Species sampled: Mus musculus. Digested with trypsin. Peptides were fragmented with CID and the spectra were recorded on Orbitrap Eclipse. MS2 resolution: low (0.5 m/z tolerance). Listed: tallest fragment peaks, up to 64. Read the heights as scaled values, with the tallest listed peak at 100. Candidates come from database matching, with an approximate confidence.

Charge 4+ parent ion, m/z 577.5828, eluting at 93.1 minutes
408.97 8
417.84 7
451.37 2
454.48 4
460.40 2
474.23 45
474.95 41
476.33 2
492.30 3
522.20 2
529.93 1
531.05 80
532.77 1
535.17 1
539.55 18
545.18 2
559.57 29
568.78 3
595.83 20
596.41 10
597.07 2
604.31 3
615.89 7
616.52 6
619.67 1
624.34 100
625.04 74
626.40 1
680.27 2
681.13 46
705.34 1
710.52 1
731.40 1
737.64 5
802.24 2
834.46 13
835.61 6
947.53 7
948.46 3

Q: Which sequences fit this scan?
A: [+304.2071]-EAVTEILGIEPDREK[+304.2071]
Probability correct: 99%

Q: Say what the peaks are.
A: y_8 2+ = 624.34, b_7 2+ = 531.05, y_9 2+ = 681.13, y_5 2+ = 474.95, b_8 2+ = 559.57, y_7 2+ = 595.83, y_6 2+ = 539.55, b_5 = 834.46, b_6 = 947.53, b_5 isotope = 835.61, y_10 2+ = 737.64, y_9 3+ = 454.48, b_3 = 604.31, y_12 3+ = 568.78, b_10 2+ = 680.27

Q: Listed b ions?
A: b3, b5, b6, b7, b8 and b10.

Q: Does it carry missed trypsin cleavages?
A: Missed sites: 1, after R13.

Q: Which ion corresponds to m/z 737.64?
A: What appears at m/z 737.64 is y_10 2+, namely the last 10 residues (ILGIEPDREK), charge 2+.